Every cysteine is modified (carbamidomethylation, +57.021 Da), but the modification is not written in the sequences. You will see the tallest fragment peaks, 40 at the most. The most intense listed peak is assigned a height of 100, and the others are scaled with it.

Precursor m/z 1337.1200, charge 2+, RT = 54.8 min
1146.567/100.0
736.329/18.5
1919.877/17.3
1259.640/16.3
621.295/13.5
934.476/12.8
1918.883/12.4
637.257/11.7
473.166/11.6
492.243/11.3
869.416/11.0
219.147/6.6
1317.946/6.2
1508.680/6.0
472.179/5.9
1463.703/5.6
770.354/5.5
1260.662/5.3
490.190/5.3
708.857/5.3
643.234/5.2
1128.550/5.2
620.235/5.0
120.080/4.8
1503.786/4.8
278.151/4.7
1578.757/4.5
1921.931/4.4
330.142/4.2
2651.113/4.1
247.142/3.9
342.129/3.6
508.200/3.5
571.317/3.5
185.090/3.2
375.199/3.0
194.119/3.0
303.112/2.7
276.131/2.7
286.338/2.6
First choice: VFQTYDPEDN[Deamidated]GFIPDSLLEDVMK (0.85) / something unlisted (0.15)
Mods: deamidation on N10
Formula: C120H177N25O42S
Calculated monoisotopic mass: 2672.2204 Da
Precursor error: +1.9 ppm
Bonds covered: 9 of 22
From protein: Ubiquitin carboxyl-terminal hydrolase MINDY-3 (MINDY3, Q9H8M7)
Location: 311-333
Species: Homo sapiens
Observed mass: 2672.225 Da
Residues whose order the peaks leave open: V1-F2, T4-D6, P7-D9, N10-F12, P14-D15, S16-E19, D20-V21, M22-K23
Annotated peaks: 120.080 -> imm F, 219.147 -> a2+, 247.142 -> b2+, 276.131 -> int. FQ, 278.151 -> y2+, 342.129 -> int. DPE, 375.199 -> b3+, 492.243 -> y4+, 508.200 -> int. QTYD, 736.329 -> b6-H2O+, 934.476 -> y8+, 1128.550 -> y10-H2O+, 1146.567 -> y10+, 1259.640 -> y11+, 1578.757 -> y14+, 1919.877 -> y17+

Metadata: Origin (species): Homo sapiens. Proteolysis: trypsin. Tandem mass spectra were obtained by HCD.